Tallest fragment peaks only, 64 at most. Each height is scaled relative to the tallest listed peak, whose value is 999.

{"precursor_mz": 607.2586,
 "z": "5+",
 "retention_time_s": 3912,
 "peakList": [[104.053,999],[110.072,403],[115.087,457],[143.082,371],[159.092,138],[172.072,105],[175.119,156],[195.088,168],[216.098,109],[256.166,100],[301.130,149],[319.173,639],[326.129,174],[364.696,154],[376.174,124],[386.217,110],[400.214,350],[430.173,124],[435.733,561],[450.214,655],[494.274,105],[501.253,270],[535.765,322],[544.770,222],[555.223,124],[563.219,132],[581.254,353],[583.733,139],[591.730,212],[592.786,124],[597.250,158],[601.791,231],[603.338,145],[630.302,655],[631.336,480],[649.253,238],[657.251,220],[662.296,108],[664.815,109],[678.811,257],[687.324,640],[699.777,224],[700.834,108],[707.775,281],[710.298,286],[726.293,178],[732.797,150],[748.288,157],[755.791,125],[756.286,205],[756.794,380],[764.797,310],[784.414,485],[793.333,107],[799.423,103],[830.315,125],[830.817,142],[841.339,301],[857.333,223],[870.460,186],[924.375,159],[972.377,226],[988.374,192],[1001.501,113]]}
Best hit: AALTHHPAAMSNGNMNTM[Oxidation]GHMMEMMGSR
Est. probability: 0.30
Not ruled out: AALTHHPAAMSNGNMNTMGHM[Oxidation]MEMMGSR, probability 0.25; AALTHHPAAMSNGNMNTMGHMM[Oxidation]EMMGSR, probability 0.25; AALTHHPAAMSNGNMNTMGHMMEM[Oxidation]MGSR, probability 0.10
Organism: Homo sapiens; Precursor neutral mass: 3031.257 Da
Peaks accounted for (top candidate): 104.053 M immonium; 110.072 H immonium; 115.087 a_2; 143.082 b_2; 172.072 internal NG; 175.119 y_1; 195.088 internal GH; 216.098 internal NT; 256.166 b_3; 319.173 y_3; 326.129 internal GHM; 364.696 b_7(2+); 376.174 internal THH; 400.214 b_8(2+); 435.733 b_9(2+); 450.214 y_4; 494.274 b_5; 501.253 b_10(2+); 535.765 b_11-H2O(2+); 544.770 b_11(2+); 555.223 y_9(2+); 581.254 y_5; 583.733 y_10(2+); 592.786 b_12-H2O(2+); 601.791 b_12(2+); 603.338 a_6; 630.302 b_13(2+); 631.336 b_6; 657.251 y_11(2+); 678.811 b_14-NH3(2+); 687.324 b_14(2+); 707.775 y_12(2+); 710.298 y_6; 732.797 y_13-CH4SO(2+); 755.791 y_13-H2O(2+); 756.286 y_13-NH3(2+); 764.797 y_13(2+); 799.423 b_8; 830.315 y_14(2+); 830.817 y_14(2+)+i; 841.339 y_7; 870.460 b_9; 924.375 b_26(3+); 972.377 y_8; 1001.501 b_10

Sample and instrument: Sampled organism(s): Homo sapiens. Sample conditions: strain: U2OS; material: cells; method: Q Exactive HF. Enzyme used for proteolysis: trypsin. The fragmentation method was HCD.